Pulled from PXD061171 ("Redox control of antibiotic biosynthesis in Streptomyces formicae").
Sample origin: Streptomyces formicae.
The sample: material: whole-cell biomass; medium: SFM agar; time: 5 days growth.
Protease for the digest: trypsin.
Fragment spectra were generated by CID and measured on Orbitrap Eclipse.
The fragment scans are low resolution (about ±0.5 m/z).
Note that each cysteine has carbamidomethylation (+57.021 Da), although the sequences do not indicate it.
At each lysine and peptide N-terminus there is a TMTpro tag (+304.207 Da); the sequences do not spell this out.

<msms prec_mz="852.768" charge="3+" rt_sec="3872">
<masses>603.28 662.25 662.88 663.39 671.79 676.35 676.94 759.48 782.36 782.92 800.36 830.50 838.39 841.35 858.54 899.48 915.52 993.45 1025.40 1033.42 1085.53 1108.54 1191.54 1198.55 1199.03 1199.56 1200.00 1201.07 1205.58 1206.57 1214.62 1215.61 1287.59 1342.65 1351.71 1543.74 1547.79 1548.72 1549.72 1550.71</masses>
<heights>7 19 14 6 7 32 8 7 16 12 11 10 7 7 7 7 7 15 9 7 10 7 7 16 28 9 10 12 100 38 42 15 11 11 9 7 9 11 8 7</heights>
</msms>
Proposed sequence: WNGPVGVAEHPDYANGTAAVAR (confidence 0.99)
Modifications: only the fixed ones
Formula: C107[13C]7H171N31[15N]2O34
Monoisotopic mass: 2555.2842 Da
Share of listed intensity explained: 65%
Cleavages seen: 10 of 21
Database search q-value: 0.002
Protein's organism: Streptomyces formicae
Order taken from the database: N2-G3, P4-V5, V7-A8, Y13-A21
Ion assignments: 993.45 (y10) | 1108.54 (y11 +D) | 1205.58 (y12 +P) | 603.28 (y12^2+) | 1342.65 (y13 +H) | 671.79 (y13^2+) | 1033.42 (y21^2+) | 662.25 (b3 +WNG) | 858.54 (b5 +PV) | 915.52 (b6 +G) | 1085.53 (b8 +VA) | 1214.62 (b9 +E) | 1351.71 (b10 +H) | 676.35 (b10^2+) | 782.36 (b12^2+ +PD) | 1191.54 (b21^2+) | 662.88 (y13-H2O^2+) | 830.50 (y9 or a5) | 1206.57 (y12 iso1) | 1215.61 (b9 iso1)